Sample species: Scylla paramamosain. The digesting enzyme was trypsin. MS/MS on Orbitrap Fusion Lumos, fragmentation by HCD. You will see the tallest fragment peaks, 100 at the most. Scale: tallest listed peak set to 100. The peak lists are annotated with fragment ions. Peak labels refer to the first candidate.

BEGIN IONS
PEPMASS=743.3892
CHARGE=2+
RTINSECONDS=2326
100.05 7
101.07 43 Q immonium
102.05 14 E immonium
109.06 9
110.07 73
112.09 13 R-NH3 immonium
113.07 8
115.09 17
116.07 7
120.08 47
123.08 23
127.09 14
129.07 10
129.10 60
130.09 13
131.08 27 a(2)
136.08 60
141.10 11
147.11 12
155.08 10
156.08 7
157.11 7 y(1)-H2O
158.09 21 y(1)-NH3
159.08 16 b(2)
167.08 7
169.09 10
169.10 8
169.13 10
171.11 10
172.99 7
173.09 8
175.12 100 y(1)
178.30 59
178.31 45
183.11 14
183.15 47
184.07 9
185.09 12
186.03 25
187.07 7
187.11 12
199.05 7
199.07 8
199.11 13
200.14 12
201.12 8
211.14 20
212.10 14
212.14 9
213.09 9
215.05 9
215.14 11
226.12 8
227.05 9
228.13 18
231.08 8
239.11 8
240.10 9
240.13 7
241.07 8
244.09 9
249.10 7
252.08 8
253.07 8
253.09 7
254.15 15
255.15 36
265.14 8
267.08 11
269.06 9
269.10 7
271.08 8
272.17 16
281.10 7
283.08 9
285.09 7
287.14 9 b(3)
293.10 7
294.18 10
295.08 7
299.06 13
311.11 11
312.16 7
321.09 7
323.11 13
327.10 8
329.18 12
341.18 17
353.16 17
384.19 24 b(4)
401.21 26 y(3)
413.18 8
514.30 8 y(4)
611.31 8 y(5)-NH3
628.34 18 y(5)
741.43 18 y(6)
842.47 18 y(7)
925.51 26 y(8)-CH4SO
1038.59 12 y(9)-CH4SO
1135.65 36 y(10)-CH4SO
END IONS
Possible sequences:
  SAQPIM(ox)TINLPER	secure
Formula: C63H108N18O21S; Theoretical neutral mass: 1484.7657 Da; Precursor mass error: -1.3 ppm; Share of listed intensity explained: 27%; Backbone bonds with an ion: 9 of 12; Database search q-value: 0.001; Source protein: mRNA export factor (O3P69_004055, A0AAW0UIK4); Species: Scylla paramamosain; Precursor neutral mass: 1484.764 Da; Order not fixed by the main ion series: S1-A2, I5-M6, P11-E12